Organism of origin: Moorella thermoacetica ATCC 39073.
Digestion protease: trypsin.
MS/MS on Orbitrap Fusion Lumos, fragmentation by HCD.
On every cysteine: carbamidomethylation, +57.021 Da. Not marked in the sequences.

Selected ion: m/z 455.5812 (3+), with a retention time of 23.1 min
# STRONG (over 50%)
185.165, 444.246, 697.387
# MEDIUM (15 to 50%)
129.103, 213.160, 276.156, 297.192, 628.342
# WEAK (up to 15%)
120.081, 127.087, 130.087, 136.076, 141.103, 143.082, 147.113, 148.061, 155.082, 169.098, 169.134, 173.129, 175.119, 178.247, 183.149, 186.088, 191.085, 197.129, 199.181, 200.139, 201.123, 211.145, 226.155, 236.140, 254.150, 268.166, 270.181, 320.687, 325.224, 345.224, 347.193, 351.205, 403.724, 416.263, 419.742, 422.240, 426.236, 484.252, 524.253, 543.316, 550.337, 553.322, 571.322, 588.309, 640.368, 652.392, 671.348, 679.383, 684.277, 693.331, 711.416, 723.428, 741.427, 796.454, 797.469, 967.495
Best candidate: VIGQDEAVHAVAR (prob. 99%)
Mods: none | Elemental formula: C58H97N19O19 | Bond coverage: 9 of 12 | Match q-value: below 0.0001 | Observed mass: 1363.722 Da
What each peak is:
175.12  y1
185.17  a2
213.16  b2
270.18  b3
345.22  y3
416.26  y4
484.25  y9²⁺
553.32  y5
652.39  y6
723.43  y7
967.50  y9
Probably mixed in: LVGPVPAKE, 2+, precursor 455.28. Ions: y1 148.06, y2 276.16, y3 347.19, y4 444.25, y5 543.32, y6 640.37, y7 697.39, y8 796.45